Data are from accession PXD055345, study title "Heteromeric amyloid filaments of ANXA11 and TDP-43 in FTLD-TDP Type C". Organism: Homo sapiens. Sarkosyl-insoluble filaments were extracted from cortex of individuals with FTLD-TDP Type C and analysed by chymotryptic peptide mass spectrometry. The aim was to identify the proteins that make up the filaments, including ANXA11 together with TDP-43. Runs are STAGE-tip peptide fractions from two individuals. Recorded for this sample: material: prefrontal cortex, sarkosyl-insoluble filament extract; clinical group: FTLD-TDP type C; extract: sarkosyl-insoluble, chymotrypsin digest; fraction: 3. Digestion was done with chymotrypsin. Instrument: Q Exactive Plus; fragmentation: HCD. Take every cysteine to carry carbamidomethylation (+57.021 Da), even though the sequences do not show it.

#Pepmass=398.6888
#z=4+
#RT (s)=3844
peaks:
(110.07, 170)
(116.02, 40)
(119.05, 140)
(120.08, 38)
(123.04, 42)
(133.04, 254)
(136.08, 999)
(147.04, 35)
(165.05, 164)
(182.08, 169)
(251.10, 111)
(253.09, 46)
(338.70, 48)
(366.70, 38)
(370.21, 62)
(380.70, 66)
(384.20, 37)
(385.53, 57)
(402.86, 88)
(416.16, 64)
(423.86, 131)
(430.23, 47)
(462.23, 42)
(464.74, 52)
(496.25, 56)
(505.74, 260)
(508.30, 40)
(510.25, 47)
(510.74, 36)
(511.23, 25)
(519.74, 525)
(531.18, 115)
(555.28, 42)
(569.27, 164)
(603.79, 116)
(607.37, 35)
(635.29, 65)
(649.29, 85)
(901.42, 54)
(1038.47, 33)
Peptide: DYHDTRIHVCLY (confidence 99%)
Mods: only the fixed ones
Error: +0.7 ppm
Intensity explained: 63%
Backbone bonds with an ion: 7 of 11
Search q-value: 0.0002
Stretches of unproven order: D1-H3, T5-I7
Identified fragments:
| m/z | ion |
|---|---|
| 110.07 | imm(H) |
| 133.04 | imm(C(cam)) |
| 136.08 | imm(Y) |
| 182.08 | y(1)+ |
| 251.10 | a(2)+ |
| 253.09 | internal-HD |
| 416.16 | b(3)+ |
| 508.30 | internal-TRIH |
| 510.25 | internal-IHVC |
| 510.74 | b(8)-H2O++ |
| 511.23 | b(8)-NH3++ |
| 519.74 | b(8)++ |
| 531.18 | b(4)+ |
| 569.27 | b(9)++ |
| 649.29 | b(10)++ |
| 901.42 | b(7)+ |
| 1038.47 | b(8)+ |